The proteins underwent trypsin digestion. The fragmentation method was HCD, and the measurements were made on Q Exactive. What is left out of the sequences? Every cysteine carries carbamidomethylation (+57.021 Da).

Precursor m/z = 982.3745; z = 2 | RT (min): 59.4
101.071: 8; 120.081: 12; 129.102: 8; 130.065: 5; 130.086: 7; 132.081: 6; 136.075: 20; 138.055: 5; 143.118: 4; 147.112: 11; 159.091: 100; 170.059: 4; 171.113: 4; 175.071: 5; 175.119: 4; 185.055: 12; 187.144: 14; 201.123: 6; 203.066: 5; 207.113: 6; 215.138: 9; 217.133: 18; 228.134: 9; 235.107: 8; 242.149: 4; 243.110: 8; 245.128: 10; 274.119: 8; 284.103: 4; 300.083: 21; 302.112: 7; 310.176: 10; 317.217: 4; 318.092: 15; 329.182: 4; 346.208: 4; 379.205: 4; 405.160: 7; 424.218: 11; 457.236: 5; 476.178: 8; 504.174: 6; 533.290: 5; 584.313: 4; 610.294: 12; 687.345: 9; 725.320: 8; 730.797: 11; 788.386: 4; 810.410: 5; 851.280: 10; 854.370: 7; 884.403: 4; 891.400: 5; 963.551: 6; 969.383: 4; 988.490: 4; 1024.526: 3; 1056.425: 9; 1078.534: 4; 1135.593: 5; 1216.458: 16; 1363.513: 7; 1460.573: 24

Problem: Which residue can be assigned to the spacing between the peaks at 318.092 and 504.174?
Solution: The residue mass of tryptophan (W) is 186.079, which matches the gap of 186.082.

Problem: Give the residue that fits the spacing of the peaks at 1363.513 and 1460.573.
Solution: The spacing comes out at 97.060. That corresponds to proline (P), residue mass 97.053.

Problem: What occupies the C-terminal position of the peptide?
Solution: K (lysine).

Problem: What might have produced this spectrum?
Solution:
#1 DSDWPFCSDEDWNYK (prob. 0.99)

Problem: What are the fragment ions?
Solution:
159.091: imm W
1460.573: y(11)
300.083: b(3)-H2O
136.075: imm Y
217.133: internal PF-CO
1216.458: y(9)
318.092: b(3)
610.294: y(4)
185.055: b(2)-H2O
120.081: imm F
147.112: y(1)
424.218: y(3)
730.797: y(11)++
245.128: internal PF
310.176: y(2)
1056.425: y(8)
725.320: y(5)
274.119: internal DW-CO
476.178: a(4)
129.102: y(1)-H2O
130.086: y(1)-NH3
854.370: y(6)
405.160: internal PFC
302.112: internal DW
1363.513: y(10)
504.174: b(4)
203.066: b(2)
175.071: a(2)
969.383: y(7)

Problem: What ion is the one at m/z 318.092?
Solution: m/z 318.092: b(3), the first 3 residues (DSD), charge 1+.

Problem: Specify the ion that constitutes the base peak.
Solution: m/z: 159.091 | Ion: imm W | Description: the immonium ion of tryptophan

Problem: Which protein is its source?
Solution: Fibrinogen alpha chain (FGA, P02671, Homo sapiens), residues 49 to 63.